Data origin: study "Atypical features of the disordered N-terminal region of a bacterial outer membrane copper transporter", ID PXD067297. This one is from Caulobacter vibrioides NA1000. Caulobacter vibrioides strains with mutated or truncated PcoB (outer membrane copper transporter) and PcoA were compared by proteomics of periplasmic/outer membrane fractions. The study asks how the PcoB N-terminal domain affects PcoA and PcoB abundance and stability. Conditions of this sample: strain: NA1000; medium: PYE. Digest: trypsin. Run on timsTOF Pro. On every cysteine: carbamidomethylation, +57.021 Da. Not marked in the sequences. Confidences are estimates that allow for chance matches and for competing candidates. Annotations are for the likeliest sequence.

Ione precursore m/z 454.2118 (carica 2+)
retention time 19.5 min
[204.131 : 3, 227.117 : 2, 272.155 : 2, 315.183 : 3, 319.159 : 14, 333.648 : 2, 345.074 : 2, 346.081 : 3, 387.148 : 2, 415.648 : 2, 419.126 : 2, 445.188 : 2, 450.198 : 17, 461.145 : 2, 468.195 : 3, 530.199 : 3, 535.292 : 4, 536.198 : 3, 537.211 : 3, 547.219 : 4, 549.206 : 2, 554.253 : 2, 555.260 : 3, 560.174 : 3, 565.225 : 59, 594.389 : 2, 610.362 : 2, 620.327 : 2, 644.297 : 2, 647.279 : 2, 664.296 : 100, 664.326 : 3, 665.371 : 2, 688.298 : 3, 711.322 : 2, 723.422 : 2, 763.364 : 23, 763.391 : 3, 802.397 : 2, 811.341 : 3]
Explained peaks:
204.13: y2
319.16: y3
450.20: y4
565.23: y5
664.30: y6
763.36: y7
547.22: y5-H2O
647.28: y6-NH3
ID: GSVVDMDGK
Chance of being right: 99%
Other possibilities: none in contention
PTMs: none
Formula: C36H62N10O15S
Calculated monoisotopic mass: 906.4117 Da
Precursor error: -2.9 ppm
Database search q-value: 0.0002
Species: Caulobacter vibrioides
Residues the ladder does not order: G1-S2, G8-K9